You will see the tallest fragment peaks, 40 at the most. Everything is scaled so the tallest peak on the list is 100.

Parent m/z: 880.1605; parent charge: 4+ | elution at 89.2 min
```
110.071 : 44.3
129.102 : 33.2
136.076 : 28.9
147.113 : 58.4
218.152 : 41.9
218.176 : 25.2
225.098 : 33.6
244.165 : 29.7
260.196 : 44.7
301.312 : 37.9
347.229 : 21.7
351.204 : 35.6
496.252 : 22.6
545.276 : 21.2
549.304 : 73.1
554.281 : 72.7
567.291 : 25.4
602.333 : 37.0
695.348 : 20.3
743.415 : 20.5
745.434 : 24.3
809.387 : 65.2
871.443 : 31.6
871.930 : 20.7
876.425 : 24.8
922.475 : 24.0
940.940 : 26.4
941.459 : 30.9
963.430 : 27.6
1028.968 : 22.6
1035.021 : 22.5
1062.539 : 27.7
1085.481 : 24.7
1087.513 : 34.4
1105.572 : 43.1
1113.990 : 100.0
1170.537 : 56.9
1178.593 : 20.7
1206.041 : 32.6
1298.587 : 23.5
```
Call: SHTVAAQGGINAALGNMEEDNWRWHFYDTVK
Chance of being right: 90%
Other possibilities: nothing close
Elemental formula: C155H225N45O48S
Monoisotopic mass: 3516.6269 Da
Error: -4.0 ppm
Organism: Mus musculus
Interpreted peaks:
  110.071 imm H
  129.102 y1-H2O
  136.076 imm Y
  147.113 y1
  225.098 b2
  347.229 y3
  496.252 b5
  545.276 b12-H2O^2
  554.281 b12^2
  567.291 b6
  695.348 b7
  809.387 b9
  922.475 b10
  1085.481 y16^2
  1113.990 y17^2
  1170.537 y18^2
  1178.593 b13
  1206.041 y19^2
  1298.587 y21^2

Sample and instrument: Source organism: Mus musculus. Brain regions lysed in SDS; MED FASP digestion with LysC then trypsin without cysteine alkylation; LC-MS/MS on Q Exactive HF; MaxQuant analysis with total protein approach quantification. Recorded for this sample: strain: C57BL/10J; extract: SDS lysate, MED FASP LysC and trypsin digest. The digest was prepared with trypsin. Which instrument and fragmentation? Q Exactive HF and HCD.